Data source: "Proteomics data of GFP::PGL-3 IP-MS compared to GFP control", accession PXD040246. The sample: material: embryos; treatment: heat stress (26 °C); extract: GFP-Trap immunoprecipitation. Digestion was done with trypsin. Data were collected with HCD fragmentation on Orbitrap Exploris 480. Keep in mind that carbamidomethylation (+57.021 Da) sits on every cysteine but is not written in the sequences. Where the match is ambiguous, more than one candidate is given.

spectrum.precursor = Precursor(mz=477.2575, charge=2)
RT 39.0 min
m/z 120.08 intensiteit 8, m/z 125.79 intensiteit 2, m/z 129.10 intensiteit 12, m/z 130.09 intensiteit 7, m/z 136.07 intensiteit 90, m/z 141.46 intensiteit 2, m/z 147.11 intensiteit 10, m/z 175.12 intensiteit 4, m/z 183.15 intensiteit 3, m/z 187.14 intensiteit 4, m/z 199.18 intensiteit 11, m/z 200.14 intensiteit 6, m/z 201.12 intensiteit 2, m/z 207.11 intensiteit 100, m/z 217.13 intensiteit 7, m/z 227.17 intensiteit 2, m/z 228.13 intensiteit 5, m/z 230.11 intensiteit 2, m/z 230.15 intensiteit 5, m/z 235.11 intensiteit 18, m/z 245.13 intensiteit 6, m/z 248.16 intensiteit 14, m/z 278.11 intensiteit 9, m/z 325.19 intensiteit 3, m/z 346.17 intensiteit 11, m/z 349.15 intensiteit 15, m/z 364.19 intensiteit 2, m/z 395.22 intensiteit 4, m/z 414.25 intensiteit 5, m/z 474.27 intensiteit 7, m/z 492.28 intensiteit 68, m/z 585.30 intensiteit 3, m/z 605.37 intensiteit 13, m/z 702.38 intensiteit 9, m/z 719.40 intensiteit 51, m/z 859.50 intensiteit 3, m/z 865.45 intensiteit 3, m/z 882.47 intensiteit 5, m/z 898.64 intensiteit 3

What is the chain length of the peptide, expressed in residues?
The peptide has 8 residues.

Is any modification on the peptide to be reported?
Modifications to report: none.

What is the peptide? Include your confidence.
AYNLPFTK [almost certain, 99%]

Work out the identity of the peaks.
147.11 → y1 +K
248.16 → y2 +T
395.22 → y3 +F
492.28 → y4 +P
605.37 → y5 +L
719.40 → y6 +N
882.47 → y7 +Y
235.11 → b2 +AY
349.15 → b3 +N
129.10 → y1-H2O
130.09 → y1-NH3
230.15 → y2-H2O
474.27 → y4-H2O
702.38 → y6-NH3
865.45 → y7-NH3
207.11 → a2
200.14 → int(NL-CO)
217.13 → int(PF-CO)
228.13 → int(NL)
245.13 → int(PF)
278.11 → int(YN)
325.19 → int(NLP)
346.17 → int(PFT)
120.08 → imm. F
136.07 → imm. Y

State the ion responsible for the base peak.
m/z 207.11: a2, the first 2 residues (AY), charge 1+, minus CO.

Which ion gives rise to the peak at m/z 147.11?
The ion observed at m/z 147.11 is y1. It represents the last residue (K), charge 1+.

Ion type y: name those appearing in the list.
y1, y2, y3, y4, y5, y6 and y7.

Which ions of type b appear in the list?
b2 and b3.